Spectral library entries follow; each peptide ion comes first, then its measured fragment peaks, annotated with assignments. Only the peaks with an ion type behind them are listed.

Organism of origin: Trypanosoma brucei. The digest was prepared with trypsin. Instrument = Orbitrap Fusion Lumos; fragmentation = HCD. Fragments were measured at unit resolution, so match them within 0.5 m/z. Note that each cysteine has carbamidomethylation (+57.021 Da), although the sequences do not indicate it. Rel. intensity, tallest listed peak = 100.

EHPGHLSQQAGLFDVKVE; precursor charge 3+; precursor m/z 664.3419
247.3	26 <y2+>
249.3	85 <b2-H2O+>
267.3	100 <b2+>
375.4	51 <y3+>
444.1	17 <b8++>
474.4	35 <y4+>
475.4	15 <y4+ isotope>
499.1	40 <b9-H2O++>
508.0	40 <b9++>
540.4	21 <b5-H2O+>
543.5	24 <b10++ or y15+++>
558.4	21 <b5+>
571.8	30 <b11++>
589.5	32 <y5+>
590.5	14 <y5+ isotope>
671.4	14 <b6+>
736.5	20 <y6+>
740.5	14 <b7-H2O+>
759.6	27 <b14++>
868.5	17 <b8-H2O+>
906.6	15 <y8+>
Probability correct: 0.99

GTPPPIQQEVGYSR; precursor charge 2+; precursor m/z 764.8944
131.1	4 <a2+>
175.1	5 <y1+>
228.2	3 <a3+>
238.2	9 <b3-H2O+>
245.1	2 <y2-NH3+>
262.1	2 <y2+>
422.3	2 <a5+>
482.3	7 <y4+>
564.4	2 <y5-NH3+>
581.3	7 <y5+>
582.4	3 <y5+ isotope>
589.1	27 <y10++>
637.4	100 <y11++>
685.9	59 <y12++>
693.4	3 <y6-NH3+>
710.4	6 <y6+>
711.3	3 <y6+ isotope>
838.5	10 <y7+>
839.4	5 <y7+ isotope>
949.5	4 <y8-NH3+>
966.5	16 <y8+>
967.6	8 <y8+ isotope>
1079.6	6 <y9+>
1080.6	5 <y9+ isotope>
1176.7	51 <y10+>
1177.7	36 <y10+ isotope>
1256.7	2 <y11-NH3+>
1273.7	37 <y11+>
1274.8	30 <y11+ isotope>
1370.8	5 <y12+>
1371.8	5 <y12+ isotope>
Probability correct: 0.99

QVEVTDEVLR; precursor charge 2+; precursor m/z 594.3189
158.1	11 <y1-NH3+>
175.1	44 <y1+>
200.2	55 <a2+>
210.2	35 <b2-H2O+>
228.2	21 <b2+>
271.2	12 <y2-NH3+>
288.2	18 <y2+>
339.2	27 <b3-H2O+>
340.2	28 <b3-NH3+>
357.2	17 <b3+>
387.3	19 <y3+>
438.4	12 <b4-H2O+>
516.4	49 <y4+>
517.4	16 <y4+ isotope>
585.6	50 <precursor-H2O++>
631.4	37 <y5+>
632.4	11 <y5+ isotope>
732.5	100 <y6+>
733.4	41 <y6+ isotope>
831.5	51 <y7+>
832.5	25 <y7+ isotope>
942.5	14 <y8-H2O+>
960.6	95 <y8+>
961.6	52 <y8+ isotope>
Probability correct: 0.99

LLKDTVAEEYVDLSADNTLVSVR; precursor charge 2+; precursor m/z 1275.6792
175.1	26 <y1+>
199.2	19 <a2+>
361.2	47 <y3+>
460.3	24 <y4+>
470.4	46 <b4+>
553.4	16 <b5-H2O+>
571.4	27 <b5+>
573.4	14 <y5+>
642.4	19 <a6+>
652.5	22 <b6-H2O+>
670.5	44 <b6+>
671.4	13 <b6+ isotope>
741.5	28 <b7+>
788.5	68 <y7+>
789.5	24 <y7+ isotope>
870.6	20 <b8+>
871.5	14 <b8+ isotope>
903.6	23 <y8+>
974.7	32 <y9+>
975.6	14 <y9+ isotope>
999.6	27 <b9+>
1061.6	72 <y10+>
1062.7	36 <y10+ isotope>
1162.9	58 <y21++>
1174.7	88 <y11+>
1175.8	44 <y11+ isotope>
1261.8	16 <b11+>
1262.7	12 <b11+ isotope>
1266.9	23 <precursor-H2O++>
1289.7	100 <y12+>
1290.8	72 <y12+ isotope>
1376.8	14 <b12+>
1377.9	15 <b12+ isotope>
1388.8	78 <y13+>
1389.8	50 <y13+ isotope>
1551.9	78 <y14+>
1552.9	56 <y14+ isotope>
1681.0	70 <y15+>
1681.9	58 <y15+ isotope>
1810.0	60 <y16+>
1811.0	54 <y16+ isotope>
1881.0	96 <y17+>
1882.1	86 <y17+ isotope>
1980.1	23 <y18+>
1981.2	16 <y18+ isotope>
Probability correct: 0.99